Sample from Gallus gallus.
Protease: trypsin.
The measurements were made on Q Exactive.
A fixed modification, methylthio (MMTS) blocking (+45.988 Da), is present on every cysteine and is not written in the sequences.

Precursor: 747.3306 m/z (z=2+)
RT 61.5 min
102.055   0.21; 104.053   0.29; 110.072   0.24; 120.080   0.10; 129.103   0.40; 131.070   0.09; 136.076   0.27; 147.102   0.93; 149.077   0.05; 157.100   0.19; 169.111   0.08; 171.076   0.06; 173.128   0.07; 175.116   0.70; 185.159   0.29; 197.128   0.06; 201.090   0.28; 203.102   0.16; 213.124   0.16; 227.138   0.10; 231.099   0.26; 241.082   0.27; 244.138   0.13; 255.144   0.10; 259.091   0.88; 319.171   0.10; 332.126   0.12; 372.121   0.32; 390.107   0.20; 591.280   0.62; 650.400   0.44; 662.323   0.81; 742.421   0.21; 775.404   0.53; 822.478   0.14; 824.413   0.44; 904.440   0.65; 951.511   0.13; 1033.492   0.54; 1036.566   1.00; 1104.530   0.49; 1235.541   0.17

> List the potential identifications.
EEMAEELASANSGR
P(correct): 0.99
Alternatives: nothing close

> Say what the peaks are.
a1 = 102.055, imm(M) = 104.053, y1 = 175.116, a2 = 231.099, b2-H2O = 241.082, b2 = 259.091, y3 = 319.171, internal EMA = 332.126, b3-H2O = 372.121, y6 = 591.280, y7 = 662.323, y8 = 775.404, y9 = 904.440, y10 = 1033.492, y11 = 1104.530